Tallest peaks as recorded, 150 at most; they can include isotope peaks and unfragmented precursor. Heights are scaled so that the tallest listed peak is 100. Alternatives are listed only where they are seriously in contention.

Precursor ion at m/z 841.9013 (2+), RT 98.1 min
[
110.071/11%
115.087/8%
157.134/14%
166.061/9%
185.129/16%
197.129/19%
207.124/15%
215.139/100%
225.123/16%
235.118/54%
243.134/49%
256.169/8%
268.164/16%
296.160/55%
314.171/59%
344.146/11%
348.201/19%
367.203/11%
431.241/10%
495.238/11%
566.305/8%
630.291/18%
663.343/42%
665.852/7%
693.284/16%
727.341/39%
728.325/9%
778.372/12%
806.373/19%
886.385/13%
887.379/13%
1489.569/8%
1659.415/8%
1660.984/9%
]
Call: ELAAIDDVEPHLM(+15.99)VD 80%
Ion assignments: 110.07 (imm H), 157.13 (int(LA-CO)), 185.13 (int(LA)), 207.12 (int(PH-CO)), 215.14 (a2), 225.12 (b2-H2O), 235.12 (int(PH)), 243.13 (b2), 296.16 (b3-H2O), 314.17 (b3), 344.15 (int(IDD)), 348.20 (int(PHL)), 367.20 (b4-H2O), 495.24 (int(PHLM(+15.99))), 630.29 (y5), 663.34 (y6-CH4SO), 727.34 (y6)

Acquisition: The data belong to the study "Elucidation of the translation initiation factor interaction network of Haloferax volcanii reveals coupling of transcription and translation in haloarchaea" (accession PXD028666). The sample was sourced from Haloferax volcanii. Sample details: material: cytoplasmic extract, nickel affinity eluate; extract: His6-tag co-affinity isolation, tryptic digest. Proteins were cut into peptides with trypsin. Setup: LTQ Orbitrap Velos, HCD.